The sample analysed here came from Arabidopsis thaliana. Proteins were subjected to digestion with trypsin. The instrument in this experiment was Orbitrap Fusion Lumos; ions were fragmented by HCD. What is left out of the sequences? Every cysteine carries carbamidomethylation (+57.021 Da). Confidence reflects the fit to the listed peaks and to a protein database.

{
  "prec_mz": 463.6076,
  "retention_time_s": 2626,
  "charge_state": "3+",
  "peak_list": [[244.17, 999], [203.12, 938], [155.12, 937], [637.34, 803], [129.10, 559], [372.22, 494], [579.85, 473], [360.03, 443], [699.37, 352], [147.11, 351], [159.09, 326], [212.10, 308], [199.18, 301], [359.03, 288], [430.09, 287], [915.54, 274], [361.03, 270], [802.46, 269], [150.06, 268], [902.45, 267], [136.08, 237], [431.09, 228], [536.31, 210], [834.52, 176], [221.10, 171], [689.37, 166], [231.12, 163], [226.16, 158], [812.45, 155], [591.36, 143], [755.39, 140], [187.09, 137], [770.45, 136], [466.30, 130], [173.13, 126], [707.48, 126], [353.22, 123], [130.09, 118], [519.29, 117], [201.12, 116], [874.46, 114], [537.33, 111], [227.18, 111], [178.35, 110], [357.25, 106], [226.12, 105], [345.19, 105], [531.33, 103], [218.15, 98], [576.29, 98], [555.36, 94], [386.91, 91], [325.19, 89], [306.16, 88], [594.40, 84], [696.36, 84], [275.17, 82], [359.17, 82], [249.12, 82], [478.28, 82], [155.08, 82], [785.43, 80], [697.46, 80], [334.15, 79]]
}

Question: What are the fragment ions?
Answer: 147.11 y1 +K; 244.17 y2 +P; 357.25 y3 +L; 697.46 y6 +NLL; 834.52 y7 +H; 531.33 y9++ +NI; 579.85 y10++ +P; 386.91 y10+++; 231.12 b2 +VM; 129.10 y1-H2O; 130.09 y1-NH3; 226.16 y2-H2O; 902.45 b8-NH3; 203.12 a2; 325.19 int. PNI; 478.28 int. IHNL; 576.29 int. PNIHN; 689.37 int. PNIHNL

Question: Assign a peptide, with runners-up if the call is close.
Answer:
  VMPNIHNLLLPK: almost certain